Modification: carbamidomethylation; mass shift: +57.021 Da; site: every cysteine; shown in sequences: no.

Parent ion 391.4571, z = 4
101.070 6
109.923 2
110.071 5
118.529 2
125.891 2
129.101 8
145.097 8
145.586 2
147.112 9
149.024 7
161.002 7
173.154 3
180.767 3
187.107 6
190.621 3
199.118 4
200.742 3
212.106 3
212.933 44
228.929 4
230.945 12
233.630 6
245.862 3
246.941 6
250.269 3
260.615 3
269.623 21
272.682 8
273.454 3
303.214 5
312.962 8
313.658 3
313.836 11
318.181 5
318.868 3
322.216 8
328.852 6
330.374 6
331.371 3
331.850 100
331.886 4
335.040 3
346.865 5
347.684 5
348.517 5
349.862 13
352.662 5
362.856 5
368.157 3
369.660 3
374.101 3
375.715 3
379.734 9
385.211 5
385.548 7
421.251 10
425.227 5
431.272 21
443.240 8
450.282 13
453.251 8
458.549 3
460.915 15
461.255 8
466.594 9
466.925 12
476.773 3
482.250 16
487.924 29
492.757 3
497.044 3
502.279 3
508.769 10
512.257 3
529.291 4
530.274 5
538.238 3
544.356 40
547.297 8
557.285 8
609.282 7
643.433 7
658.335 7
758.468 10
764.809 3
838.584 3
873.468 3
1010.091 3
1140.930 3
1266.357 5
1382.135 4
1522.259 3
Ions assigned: 147.112 = y1 +K, 303.214 = y2 +R, 431.272 = y3 +Q, 544.356 = y4 +L, 272.682 = y4++, 643.433 = y5 +V, 322.216 = y5++, 379.734 = y6++ +D, 453.251 = y7++ +M[Oxidation], 487.924 = y13+++, 443.240 = b5, 530.274 = b6 +S, 658.335 = b7 +Q, 129.101 = y1-H2O, 421.251 = y7-CH4SO++, 508.769 = y8-NH3++, 425.227 = b5-H2O, 512.257 = b6-H2O, 145.097 = a2, 101.070 = Imm-Q
Candidate: TARGGSQM[Oxidation]DVLQRK
P(correct): 99%
Calculated mass: 1561.7995 Da
Error: -0.1 ppm
Bond coverage: 10 of 13
From protein: Utrophin (UTRN, P46939)
Organism: Homo sapiens
Observed mass: 1561.799 Da

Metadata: organism=Homo sapiens. Peptides were generated by digestion with trypsin. The method of fragmentation was HCD.